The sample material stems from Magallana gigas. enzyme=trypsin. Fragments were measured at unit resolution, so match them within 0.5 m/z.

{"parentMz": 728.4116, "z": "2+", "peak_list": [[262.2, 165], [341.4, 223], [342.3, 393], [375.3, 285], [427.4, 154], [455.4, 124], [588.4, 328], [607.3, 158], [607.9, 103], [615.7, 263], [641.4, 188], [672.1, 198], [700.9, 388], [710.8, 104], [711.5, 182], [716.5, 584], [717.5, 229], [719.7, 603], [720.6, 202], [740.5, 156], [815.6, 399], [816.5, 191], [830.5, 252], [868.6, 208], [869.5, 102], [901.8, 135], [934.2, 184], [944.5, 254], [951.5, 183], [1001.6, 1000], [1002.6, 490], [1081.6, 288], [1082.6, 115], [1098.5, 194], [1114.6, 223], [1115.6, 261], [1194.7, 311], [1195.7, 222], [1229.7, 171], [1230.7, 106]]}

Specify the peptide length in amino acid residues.
It contains 13 residues.

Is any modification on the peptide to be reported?
No, none.

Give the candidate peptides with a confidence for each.
LLDIGEVQNVISR (0.99)

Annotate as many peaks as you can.
y2 (262.2); b3 (342.3); y3 (375.3); a4 (427.4); b4 (455.4); y5 (588.4); y11(2+) (615.7); b6 (641.4); y12(2+) (672.1); y6 (716.5); y6 iso1 (717.5); p-18(2+) (719.7); b7 (740.5); y7 (815.6); y7 iso1 (816.5); b8 (868.6); b8 iso1 (869.5); y8 (944.5); y9 (1001.6); y9 iso1 (1002.6); b10 (1081.6); b10 iso1 (1082.6); y10 (1114.6); b11 (1194.7); b11 iso1 (1195.7); y11 (1229.7); y11 iso1 (1230.7)